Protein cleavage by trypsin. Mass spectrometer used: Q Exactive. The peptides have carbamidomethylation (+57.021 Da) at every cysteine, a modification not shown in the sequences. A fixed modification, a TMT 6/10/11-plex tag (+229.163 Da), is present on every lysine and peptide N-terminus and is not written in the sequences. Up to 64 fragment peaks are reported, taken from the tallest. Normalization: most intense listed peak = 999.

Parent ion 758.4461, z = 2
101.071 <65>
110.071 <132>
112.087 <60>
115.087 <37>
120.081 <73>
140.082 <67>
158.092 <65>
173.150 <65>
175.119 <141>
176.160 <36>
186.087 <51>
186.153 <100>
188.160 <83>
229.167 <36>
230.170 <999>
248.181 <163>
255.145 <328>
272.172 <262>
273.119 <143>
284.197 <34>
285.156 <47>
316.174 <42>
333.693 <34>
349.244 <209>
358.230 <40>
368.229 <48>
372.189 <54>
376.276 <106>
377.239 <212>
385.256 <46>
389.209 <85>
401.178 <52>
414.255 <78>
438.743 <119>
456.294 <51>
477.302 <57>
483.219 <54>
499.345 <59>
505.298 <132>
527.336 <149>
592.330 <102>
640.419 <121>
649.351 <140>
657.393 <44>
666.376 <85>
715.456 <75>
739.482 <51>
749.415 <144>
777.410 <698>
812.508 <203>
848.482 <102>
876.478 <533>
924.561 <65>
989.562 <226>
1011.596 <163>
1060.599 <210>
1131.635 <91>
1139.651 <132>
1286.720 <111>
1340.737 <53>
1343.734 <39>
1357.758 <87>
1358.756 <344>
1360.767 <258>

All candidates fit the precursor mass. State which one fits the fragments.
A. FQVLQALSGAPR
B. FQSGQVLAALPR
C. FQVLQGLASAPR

Result: B, FQSGQVLAALPR.

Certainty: firm
Ion assignments: 175.119 y1, 272.172 y2, 385.256 y3, 456.294 y4, 640.419 y6, 739.482 y7, 924.561 y9, 1011.596 y10, 1139.651 y11, 377.239 b1, 505.298 b2, 592.330 b3, 649.351 b4, 777.410 b5, 876.478 b6, 989.562 b7, 1060.599 b8, 1131.635 b9, 158.092 y1-NH3, 255.145 y2-NH3, 368.229 y3-NH3, 349.244 a1, 477.302 a2, 749.415 a5, 848.482 a6, 186.087 int GQ, 273.119 int QSG, 284.197 int VLA, 285.156 int GQV, 372.189 int SGQV, 401.178 int QSGQ, 101.071 immonium Q, 112.087 immonium R-NH3, 120.081 immonium F, 230.170 tag ion